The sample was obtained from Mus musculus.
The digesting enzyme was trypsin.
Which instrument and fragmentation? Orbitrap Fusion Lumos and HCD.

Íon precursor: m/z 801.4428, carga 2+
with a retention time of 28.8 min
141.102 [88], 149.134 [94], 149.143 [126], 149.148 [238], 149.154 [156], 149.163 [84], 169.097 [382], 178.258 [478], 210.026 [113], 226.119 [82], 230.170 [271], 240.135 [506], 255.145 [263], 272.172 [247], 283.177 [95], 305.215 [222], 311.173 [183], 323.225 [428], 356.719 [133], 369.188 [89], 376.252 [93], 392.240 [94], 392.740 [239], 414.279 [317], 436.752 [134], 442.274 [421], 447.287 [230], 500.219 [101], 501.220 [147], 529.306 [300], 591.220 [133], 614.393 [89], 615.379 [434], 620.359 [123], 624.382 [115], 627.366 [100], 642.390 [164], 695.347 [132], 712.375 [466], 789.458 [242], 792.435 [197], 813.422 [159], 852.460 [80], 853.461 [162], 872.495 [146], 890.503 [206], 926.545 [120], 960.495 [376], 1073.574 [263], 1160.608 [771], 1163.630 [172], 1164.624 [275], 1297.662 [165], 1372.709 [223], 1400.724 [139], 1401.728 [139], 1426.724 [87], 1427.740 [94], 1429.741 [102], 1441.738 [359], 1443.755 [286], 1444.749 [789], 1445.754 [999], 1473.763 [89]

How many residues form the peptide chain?
Number of residues: 11.

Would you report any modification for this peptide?
Yes, the peptide has a TMTpro tag on the N-terminus.

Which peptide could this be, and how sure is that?
(+304.21)-HSIFTPQTNPR [almost certain]

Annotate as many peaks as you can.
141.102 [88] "?", 149.134 [94] "?", 149.143 [126] "?", 149.148 [238] "?", 149.154 [156] "?", 149.163 [84] "?", 169.097 [382] "?", 178.258 [478] "?", 210.026 [113] "?", 226.119 [82] "?", 230.170 [271] "?", 240.135 [506] "?", 255.145 [263] "y2-NH3", 272.172 [247] "y2", 283.177 [95] "?", 305.215 [222] "intact tag", 311.173 [183] "?", 323.225 [428] "?", 356.719 [133] "?", 369.188 [89] "y3-NH3", 376.252 [93] "?", 392.240 [94] "?", 392.740 [239] "?", 414.279 [317] "a1", 436.752 [134] "b5-H2O++", 442.274 [421] "b1", 447.287 [230] "?", 500.219 [101] "?", 501.220 [147] "?", 529.306 [300] "b2", 591.220 [133] "?", 614.393 [89] "a3", 615.379 [434] "?", 620.359 [123] "?", 624.382 [115] "b3-H2O", 627.366 [100] "?", 642.390 [164] "b3", 695.347 [132] "y6-NH3", 712.375 [466] "y6", 789.458 [242] "b4", 792.435 [197] "precursor-H2O++", 813.422 [159] "y7", 852.460 [80] "?", 853.461 [162] "?", 872.495 [146] "b5-H2O", 890.503 [206] "b5", 926.545 [120] "?", 960.495 [376] "y8", 1073.574 [263] "y9", 1160.608 [771] "y10", 1163.630 [172] "?", 1164.624 [275] "?", 1297.662 [165] "?", 1372.709 [223] "?", 1400.724 [139] "?", 1401.728 [139] "?", 1426.724 [87] "?", 1427.740 [94] "?", 1429.741 [102] "?", 1441.738 [359] "?", 1443.755 [286] "?", 1444.749 [789] "?", 1445.754 [999] "?", 1473.763 [89] "?"

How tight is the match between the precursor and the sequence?
Theory gives m/z 801.4396; the error is then +4.0 ppm.

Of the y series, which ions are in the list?
y2, y6, y7, y8, y9 and y10.